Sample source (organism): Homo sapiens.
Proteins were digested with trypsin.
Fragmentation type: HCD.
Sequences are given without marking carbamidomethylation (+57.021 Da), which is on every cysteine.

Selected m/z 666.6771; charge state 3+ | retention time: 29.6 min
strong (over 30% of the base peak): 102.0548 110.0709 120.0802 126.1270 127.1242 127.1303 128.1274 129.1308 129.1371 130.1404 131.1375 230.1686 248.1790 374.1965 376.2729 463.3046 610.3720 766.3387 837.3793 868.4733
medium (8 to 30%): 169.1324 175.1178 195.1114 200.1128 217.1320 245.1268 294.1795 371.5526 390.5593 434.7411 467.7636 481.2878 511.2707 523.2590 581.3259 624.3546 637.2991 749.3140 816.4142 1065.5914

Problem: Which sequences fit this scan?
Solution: [+43.0058]-RPPENEAPPVPFLHAQR (99%)

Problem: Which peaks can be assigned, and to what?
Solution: 102.0548 -> immonium E, 110.0709 -> immonium H, 120.0802 -> immonium F, 175.1178 -> y1, 200.1128 -> b1, 294.1795 -> int. PPV, 434.7411 -> y7^2+, 511.2707 -> y4, 523.2590 -> b4, 581.3259 -> y10^2+, 624.3546 -> y5, 637.2991 -> b5, 749.3140 -> b6-NH3, 766.3387 -> b6, 837.3793 -> b7, 868.4733 -> y7

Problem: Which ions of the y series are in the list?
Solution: y1, y4, y5, y7 and y10.